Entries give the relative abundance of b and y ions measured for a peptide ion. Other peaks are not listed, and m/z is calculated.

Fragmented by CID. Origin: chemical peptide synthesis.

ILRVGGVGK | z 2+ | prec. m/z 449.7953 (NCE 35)
(147.113,160) "y1";
(204.134,400) "y2";
(227.175,80) "b2";
(241.676,20) "b4²⁺";
(298.698,10) "b6²⁺";
(303.203,70) "y3";
(336.711,80) "y7²⁺";
(348.232,40) "b7²⁺";
(360.224,80) "y4";
(376.742,50) "b8²⁺";
(383.277,220) "b3";
(393.253,330) "y8²⁺";
(417.246,150) "y5";
(482.345,60) "b4";
(516.314,220) "y6";
(539.366,80) "b5";
(596.388,190) "b6";
(672.415,300) "y7";
(695.456,1000) "b7";
(752.478,790) "b8";
(785.499,120) "y8"

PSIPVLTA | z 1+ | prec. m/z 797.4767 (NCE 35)
(298.176,40) "b3";
(304.187,20) "y3";
(395.229,30) "b4";
(494.297,120) "b5";
(500.308,1000) "y5";
(607.381,360) "b6";
(613.392,130) "y6";
(708.429,300) "b7"

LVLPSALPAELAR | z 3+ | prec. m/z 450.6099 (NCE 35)
(213.160,70) "b2";
(246.156,20) "y2";
(326.244,20) "b3";
(328.690,1000) "y6²⁺";
(359.240,30) "y3";
(385.232,60) "y7²⁺";
(423.297,30) "b4";
(488.283,50) "y4";
(512.793,50) "y10²⁺";
(559.320,40) "y5";
(569.335,140) "y11²⁺";
(581.366,80) "b6";
(656.373,180) "y6";
(694.450,200) "b7"

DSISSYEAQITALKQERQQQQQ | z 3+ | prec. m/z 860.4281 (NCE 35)
(316.150,10) "b3";
(403.182,30) "b4";
(600.808,50) "y9²⁺";
(653.278,10) "b6";
(657.350,30) "y10²⁺";
(692.868,50) "y11²⁺";
(743.392,90) "y12²⁺";
(782.320,30) "b7";
(799.934,60) "y13²⁺";
(815.412,10) "y6";
(899.482,190) "y15²⁺";
(960.987,10) "b17²⁺";
(964.003,330) "y16²⁺";
(1045.535,390) "y17²⁺";
(1072.513,20) "y8";
(1089.045,460) "b19²⁺";
(1094.500,10) "b10";
(1132.567,1000) "y19²⁺";
(1153.075,90) "b20²⁺";
(1189.109,50) "y20²⁺";
(1217.104,110) "b21²⁺"

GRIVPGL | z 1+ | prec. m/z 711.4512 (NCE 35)
(214.130,175) "b2";
(286.176,1000) "y3";
(327.214,325) "b3";
(385.245,150) "y4";
(426.282,900) "b4";
(523.335,100) "b5";
(580.357,325) "b6";
(654.430,150) "y6"